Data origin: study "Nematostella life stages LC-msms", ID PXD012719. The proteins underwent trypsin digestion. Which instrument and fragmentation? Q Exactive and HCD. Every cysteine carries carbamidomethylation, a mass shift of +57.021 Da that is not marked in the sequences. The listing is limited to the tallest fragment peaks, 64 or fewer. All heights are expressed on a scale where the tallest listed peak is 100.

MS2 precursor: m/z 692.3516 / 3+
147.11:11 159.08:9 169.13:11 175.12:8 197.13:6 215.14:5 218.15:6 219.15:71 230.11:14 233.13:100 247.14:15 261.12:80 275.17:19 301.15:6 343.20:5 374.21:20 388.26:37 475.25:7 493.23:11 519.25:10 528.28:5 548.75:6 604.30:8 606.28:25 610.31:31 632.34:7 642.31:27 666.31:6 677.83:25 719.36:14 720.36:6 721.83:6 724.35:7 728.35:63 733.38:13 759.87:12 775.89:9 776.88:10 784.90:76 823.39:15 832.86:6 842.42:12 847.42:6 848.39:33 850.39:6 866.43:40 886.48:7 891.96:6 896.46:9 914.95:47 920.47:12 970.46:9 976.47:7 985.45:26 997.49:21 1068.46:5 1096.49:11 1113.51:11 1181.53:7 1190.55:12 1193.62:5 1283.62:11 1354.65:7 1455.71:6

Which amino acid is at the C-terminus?
K, lysine.

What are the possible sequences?
  FVPYLTAGIQHGCQDLGAK	99%

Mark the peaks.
{"147.11": "y1", "169.13": "int VP-CO", "197.13": "int VP", "215.14": "int LT", "218.15": "y2", "219.15": "a2", "230.11": "int TAG", "233.13": "int PY-CO", "247.14": "b2", "261.12": "int PY", "275.17": "y3", "343.20": "int LTAG", "374.21": "int PYL", "388.26": "y4", "475.25": "int PYLT", "493.23": "y9^2", "548.75": "y10-NH3^2", "610.31": "y17^3", "642.31": "y12^2", "677.83": "y13^2", "728.35": "y14^2", "775.89": "y15-H2O^2", "784.90": "y15^2", "848.39": "y8", "866.43": "y16^2", "914.95": "y17^2", "985.45": "y9", "1096.49": "y10-NH3", "1113.51": "y10", "1283.62": "y12", "1354.65": "y13", "1455.71": "y14"}